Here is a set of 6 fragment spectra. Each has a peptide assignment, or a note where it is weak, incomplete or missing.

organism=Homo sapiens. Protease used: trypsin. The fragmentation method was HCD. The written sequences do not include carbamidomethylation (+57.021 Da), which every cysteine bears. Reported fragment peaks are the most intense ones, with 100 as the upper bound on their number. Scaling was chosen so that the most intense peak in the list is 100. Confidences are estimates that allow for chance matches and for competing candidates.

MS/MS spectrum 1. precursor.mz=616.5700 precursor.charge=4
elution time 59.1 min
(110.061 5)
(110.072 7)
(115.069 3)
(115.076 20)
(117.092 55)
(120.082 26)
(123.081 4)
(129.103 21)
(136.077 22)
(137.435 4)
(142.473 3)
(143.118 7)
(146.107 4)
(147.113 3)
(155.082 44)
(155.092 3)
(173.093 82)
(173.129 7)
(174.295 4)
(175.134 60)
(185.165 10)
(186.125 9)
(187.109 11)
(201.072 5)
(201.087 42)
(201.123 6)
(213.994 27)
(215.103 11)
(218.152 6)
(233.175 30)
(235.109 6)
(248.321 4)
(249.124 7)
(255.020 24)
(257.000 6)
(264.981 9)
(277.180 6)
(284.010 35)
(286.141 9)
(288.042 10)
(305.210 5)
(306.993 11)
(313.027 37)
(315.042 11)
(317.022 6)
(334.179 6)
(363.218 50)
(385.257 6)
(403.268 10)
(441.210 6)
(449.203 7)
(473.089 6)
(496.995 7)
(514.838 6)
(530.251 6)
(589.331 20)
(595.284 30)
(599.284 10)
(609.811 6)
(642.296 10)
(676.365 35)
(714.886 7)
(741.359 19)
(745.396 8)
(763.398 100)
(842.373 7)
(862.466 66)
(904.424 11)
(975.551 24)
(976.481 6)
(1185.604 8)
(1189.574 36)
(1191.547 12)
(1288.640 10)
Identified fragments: y1 +K = 147.113; y2 +A = 218.152; y4 +GK = 403.268; y6 +GE = 589.331; y7 +S = 676.365; y8 +S = 763.398; y9 +V = 862.466; y10 +L = 975.551; b2 +AE = 201.087; b7 = 842.373; y1-H2O = 129.103; y2-NH3 = 201.123; y4-H2O = 385.257; a2 = 173.093; internal AVD = 286.141; internal VYA = 334.179; internal YAVD = 449.203; immonium H = 110.072; immonium F = 120.082; immonium Y = 136.077
Likeliest peptide: AEFEVHEVYAVDVLVSSGEGKAK (probable)
Chemical formula: C110H171N27O37
Explained intensity: 40%
Order not fixed by the main ion series: A1-E2, F3-E7, V8-V13, G18-E19, G20-K21

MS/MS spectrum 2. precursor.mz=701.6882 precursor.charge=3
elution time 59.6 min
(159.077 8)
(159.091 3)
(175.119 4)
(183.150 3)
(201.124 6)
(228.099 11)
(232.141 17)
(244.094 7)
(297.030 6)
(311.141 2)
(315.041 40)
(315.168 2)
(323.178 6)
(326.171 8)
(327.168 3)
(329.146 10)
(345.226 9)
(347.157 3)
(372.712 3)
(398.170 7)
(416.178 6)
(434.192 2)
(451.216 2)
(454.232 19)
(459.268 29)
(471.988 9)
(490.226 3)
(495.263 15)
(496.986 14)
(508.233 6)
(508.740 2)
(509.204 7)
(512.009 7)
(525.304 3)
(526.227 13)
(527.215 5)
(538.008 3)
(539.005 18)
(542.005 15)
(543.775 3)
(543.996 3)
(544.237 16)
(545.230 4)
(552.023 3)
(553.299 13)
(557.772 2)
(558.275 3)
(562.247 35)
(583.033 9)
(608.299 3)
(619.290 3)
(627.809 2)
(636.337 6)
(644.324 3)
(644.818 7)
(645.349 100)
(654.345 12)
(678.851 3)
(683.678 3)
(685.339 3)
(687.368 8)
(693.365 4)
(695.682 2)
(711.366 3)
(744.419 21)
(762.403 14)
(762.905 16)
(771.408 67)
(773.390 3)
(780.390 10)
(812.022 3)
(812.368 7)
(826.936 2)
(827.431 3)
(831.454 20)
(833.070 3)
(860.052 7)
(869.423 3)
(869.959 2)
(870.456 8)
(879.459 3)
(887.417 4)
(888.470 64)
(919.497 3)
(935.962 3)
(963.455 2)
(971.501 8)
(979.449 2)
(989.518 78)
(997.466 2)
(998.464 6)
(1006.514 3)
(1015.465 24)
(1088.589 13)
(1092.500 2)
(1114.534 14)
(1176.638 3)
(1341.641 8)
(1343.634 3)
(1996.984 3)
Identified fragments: y1 +R = 175.119; y2 +G = 232.141; y3 +L = 345.226; y4 +N = 459.268; y5 +W = 645.349; y5(2+) = 323.178; y6 +V = 744.419; y6(2+) = 372.712; y7 +S = 831.454; y8 +G = 888.470; y9 +T = 989.518; y9(2+) = 495.263; y10 +V = 1088.589; y14(2+) = 771.408; b2 +AS = 159.077; b4 +ST = 347.157; b5 +S = 434.192; b6 +Q = 562.247; b9 +PLD = 887.417; b10 +Q = 1015.465; b11 +V = 1114.534; y8-H2O = 870.456; y9-H2O = 971.501; y14-H2O(2+) = 762.403; b3-H2O = 228.099; b4-H2O = 329.146; b5-H2O = 416.178; b6-H2O = 544.237; b10-H2O = 997.466; b14-H2O = 1341.641; prec-H2O(3+) = 695.682; internal VT = 201.124; internal DQ = 244.094; internal PLD = 326.171; internal QPLD = 454.232; internal PLDQV = 553.299; internal PLDQVT = 654.345; immonium W = 159.091; y14-H2O(2+) 13C = 762.905
Likeliest peptide: ASSTSQPLDQVTGSVWNLGR (secure)
Chemical formula: C89H143N27O32
Explained intensity: 69%
Order not fixed by the main ion series: A1-S2, S3-T4, P7-D9

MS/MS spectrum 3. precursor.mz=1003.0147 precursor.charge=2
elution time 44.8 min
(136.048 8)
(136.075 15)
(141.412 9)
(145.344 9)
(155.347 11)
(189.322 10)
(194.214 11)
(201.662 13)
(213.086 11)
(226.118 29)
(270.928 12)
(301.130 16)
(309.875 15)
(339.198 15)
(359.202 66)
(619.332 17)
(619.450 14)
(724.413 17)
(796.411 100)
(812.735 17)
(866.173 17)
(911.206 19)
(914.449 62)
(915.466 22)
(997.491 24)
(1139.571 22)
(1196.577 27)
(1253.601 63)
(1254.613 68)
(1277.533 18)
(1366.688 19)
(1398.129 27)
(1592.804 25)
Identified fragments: y3 +PSR = 359.202; y8 = 914.449; y11 +PGA = 1139.571; y12 +G = 1196.577; y13 +G = 1253.601; y14 +L = 1366.688; y16(2+) +PQ = 796.411; b3 +WGG = 301.130; internal PQ = 226.118; internal LPQ = 339.198; y13 13C = 1254.613
Likeliest peptide: WGGLPQLGGPGAPEVTEPSR (probable)
Chemical formula: C89H137N25O28
Explained intensity: 59%
Order not fixed by the main ion series: W1-G3, P5-Q6, P10-A12, P13-E17, P18-R20

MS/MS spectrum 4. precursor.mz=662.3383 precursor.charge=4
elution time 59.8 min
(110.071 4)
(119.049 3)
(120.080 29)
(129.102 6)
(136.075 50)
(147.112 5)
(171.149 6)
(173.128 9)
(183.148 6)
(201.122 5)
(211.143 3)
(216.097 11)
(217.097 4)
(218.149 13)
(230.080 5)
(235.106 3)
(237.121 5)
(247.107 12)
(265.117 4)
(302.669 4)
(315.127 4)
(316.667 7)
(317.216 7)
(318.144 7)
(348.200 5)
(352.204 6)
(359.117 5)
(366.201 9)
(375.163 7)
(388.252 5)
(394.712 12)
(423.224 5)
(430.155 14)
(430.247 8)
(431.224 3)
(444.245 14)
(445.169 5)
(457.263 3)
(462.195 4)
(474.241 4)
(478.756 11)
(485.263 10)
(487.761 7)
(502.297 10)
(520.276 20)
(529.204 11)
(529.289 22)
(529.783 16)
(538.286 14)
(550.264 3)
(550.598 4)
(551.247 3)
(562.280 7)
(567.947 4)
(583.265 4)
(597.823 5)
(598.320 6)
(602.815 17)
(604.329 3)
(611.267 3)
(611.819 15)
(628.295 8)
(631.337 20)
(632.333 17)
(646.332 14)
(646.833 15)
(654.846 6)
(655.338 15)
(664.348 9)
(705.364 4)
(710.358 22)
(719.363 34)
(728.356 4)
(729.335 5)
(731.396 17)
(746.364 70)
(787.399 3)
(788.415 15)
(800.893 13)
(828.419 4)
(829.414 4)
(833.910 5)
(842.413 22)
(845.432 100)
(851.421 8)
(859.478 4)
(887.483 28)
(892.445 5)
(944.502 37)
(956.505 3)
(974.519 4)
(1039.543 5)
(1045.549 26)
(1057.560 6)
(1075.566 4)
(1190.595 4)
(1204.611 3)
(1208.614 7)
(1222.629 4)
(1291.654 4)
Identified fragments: y1 +K = 147.112; y2 +A = 218.149; y3 +V = 317.216; y4 +A = 388.252; y5 +N = 502.297; y6 +E = 631.337; y7 +D = 746.364; y8 +V = 845.432; y8(2+) = 423.224; y9 +V = 944.502; y10 +T = 1045.549; y11 +Y = 1208.614; b2 +PI = 211.143; b3 +H = 348.200; b4 +H = 485.263; b5 +F = 632.333; b5(2+) = 316.667; b6 +V = 731.396; b6(2+) = 366.201; b7 +G = 788.415; b7(2+) = 394.712; b8 +V = 887.483; b8(2+) = 444.245; b9 +S = 974.519; b9(2+) = 487.761; b10 +T = 1075.566; b10(2+) = 538.286; b11 +F = 1222.629; b11(2+) = 611.819; b12(2+) +S = 655.338; b13(2+) +Q = 719.363; b14(2+) +Y = 800.893; b15(2+) +T = 851.421; b15(3+) = 567.947; y1-H2O = 129.102; y2-NH3 = 201.122; y7-H2O = 728.356; y7-NH3 = 729.335; y11-H2O = 1190.595; b9-H2O = 956.505; b9-H2O(2+) = 478.756; b10-H2O = 1057.560; b11-H2O = 1204.611; b11-H2O(2+) = 602.815; b12-H2O = 1291.654; b12-H2O(2+) = 646.332; b13-H2O(2+) = 710.358; b15-H2O(2+) = 842.413; b16-NH3(2+) = 892.445; a2 = 183.148; a4 = 457.263; a5 = 604.329; internal SQ = 216.097; internal FS-H2O = 217.097; internal FS = 235.106; internal YT-CO = 237.121; internal YT-H2O = 247.107; internal YT = 265.117; internal ENA = 315.127; internal DEN = 359.117; internal DENA = 430.155; immonium H = 110.071; immonium F = 120.080; immonium Y = 136.075; b12-H2O(2+) 13C = 646.833
Likeliest peptide: PIHHFVGVSTFSQYTVVDENAVAK isolated at M+1 (probable)
Chemical formula: C121H181N31O36
Explained intensity: 79%
Order not fixed by the main ion series: P1-I2

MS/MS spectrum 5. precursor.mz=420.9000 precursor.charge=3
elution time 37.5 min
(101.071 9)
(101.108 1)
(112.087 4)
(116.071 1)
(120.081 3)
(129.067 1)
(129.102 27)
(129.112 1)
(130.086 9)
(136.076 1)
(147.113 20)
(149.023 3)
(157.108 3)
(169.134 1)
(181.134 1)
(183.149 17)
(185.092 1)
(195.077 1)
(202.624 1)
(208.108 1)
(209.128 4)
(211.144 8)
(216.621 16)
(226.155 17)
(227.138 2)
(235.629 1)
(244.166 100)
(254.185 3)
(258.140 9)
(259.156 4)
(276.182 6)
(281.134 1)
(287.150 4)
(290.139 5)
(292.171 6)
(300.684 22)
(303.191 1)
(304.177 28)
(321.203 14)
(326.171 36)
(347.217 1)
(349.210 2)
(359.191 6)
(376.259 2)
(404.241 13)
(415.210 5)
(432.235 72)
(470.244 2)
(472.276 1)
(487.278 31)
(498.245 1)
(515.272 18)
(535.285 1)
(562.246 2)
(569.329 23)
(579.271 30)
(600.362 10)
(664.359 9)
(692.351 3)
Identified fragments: y1 +K = 147.113; y2 +P = 244.166; y3 +D = 359.191; y4 +L = 472.276; y5 +P = 569.329; b2 +RF = 304.177; b3 +Q = 432.235; b3(2+) = 216.621; b4 +M[Oxidation] = 579.271; b4(2+) = 290.139; b5 +I = 692.351; y1-H2O = 129.102; y1-NH3 = 130.086; y2-H2O = 226.155; y2-NH3 = 227.138; b2-NH3 = 287.150; b3-NH3 = 415.210; b3-NH3(2+) = 208.108; b4-CH4SO = 515.272; b4-NH3 = 562.246; b4-H2O(2+) = 281.134; a1 = 129.112; a2 = 276.182; a3 = 404.241; a5 = 664.359; internal IP-CO = 183.149; internal IP = 211.144; internal PLD = 326.171; immonium Q = 101.071; immonium K = 101.108; immonium R-NH3 = 112.087; immonium F = 120.081
Likeliest peptide: RFQM[Oxidation]IPLDPK (probable)
Chemical formula: C57H93N15O15S
Explained intensity: 79%
Order not fixed by the main ion series: R1-F2

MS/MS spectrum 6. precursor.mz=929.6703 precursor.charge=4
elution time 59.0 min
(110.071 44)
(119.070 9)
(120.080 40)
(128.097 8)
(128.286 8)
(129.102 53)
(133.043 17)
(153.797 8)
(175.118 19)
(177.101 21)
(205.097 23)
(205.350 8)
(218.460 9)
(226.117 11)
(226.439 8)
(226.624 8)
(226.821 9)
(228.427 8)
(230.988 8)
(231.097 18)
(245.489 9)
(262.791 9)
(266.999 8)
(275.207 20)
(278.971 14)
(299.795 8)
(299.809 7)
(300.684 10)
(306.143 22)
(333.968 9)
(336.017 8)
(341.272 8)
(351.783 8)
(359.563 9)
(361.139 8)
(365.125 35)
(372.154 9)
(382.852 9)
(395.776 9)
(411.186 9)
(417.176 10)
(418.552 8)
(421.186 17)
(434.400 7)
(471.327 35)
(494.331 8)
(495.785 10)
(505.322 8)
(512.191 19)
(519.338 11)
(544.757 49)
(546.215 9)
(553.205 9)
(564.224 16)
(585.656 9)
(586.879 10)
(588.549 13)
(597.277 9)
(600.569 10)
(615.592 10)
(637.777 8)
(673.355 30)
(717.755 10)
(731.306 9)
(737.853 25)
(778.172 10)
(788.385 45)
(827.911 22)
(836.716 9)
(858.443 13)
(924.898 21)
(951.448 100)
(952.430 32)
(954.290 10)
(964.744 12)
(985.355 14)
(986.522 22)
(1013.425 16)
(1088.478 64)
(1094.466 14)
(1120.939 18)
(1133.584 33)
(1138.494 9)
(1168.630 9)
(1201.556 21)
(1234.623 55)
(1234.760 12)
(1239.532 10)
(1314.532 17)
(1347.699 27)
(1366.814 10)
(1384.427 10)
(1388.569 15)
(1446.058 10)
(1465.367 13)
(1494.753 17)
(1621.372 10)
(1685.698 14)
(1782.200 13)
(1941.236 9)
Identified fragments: y1 +R = 175.118; y6 = 673.355; y7 +D = 788.385; y8 +Y = 951.448; y9(2+) +H = 544.757; y13(2+) = 737.853; y25(3+) = 964.744; b2 +FG = 205.097; b3 +T = 306.143; b5 +EE = 564.224; b4-H2O = 417.176; b5-H2O = 546.215; a2 = 177.101; immonium H = 110.071; immonium F = 120.080
Likeliest peptide: FGTEELFKDEN[Deamidated]EGENKEEDSSVIHYDNEAIAR (outside chance) / FGTEELFKDENEGENKEEDSSVIHYDNEAIAR isolated at M+1 (outside chance) / FGTEELFKDENEGEN[Deamidated]KEEDSSVIHYDNEAIAR (outside chance)